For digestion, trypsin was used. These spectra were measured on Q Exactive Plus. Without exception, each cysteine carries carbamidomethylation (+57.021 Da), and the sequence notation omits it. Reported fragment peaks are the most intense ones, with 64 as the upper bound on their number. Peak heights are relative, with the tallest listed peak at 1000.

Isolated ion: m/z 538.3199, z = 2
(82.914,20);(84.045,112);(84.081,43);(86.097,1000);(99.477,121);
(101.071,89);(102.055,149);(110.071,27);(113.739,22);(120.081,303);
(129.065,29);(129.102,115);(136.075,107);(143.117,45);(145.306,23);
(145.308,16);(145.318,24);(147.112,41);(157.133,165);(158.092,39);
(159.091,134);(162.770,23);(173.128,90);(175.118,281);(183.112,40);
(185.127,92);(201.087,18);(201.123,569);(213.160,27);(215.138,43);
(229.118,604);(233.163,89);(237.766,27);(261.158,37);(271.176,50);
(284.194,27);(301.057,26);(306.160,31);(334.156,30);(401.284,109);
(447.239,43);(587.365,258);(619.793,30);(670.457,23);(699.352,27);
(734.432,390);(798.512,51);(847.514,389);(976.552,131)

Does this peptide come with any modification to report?
No modification to report.

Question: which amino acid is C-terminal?
Residue: arginine (R).

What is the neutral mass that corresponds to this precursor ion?
The neutral mass is 1074.625 Da, from (m/z − 1.00728) × 2.

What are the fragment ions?
84.045 (E-18 immonium); 86.097 (L/I immonium); 102.055 (E immonium); 120.081 (F immonium); 158.092 (y1-17); 159.091 (W immonium); 175.118 (y1); 201.123 (a2); 229.118 (b2); 233.163 (internal IF-28); 261.158 (internal IF); 271.176 (y2-17); 306.160 (internal FW-28); 334.156 (internal FW); 401.284 (y3); 447.239 (internal IFW); 587.365 (y4); 734.432 (y5); 847.514 (y6); 976.552 (y7)

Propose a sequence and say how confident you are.
VEIFWLLR, confident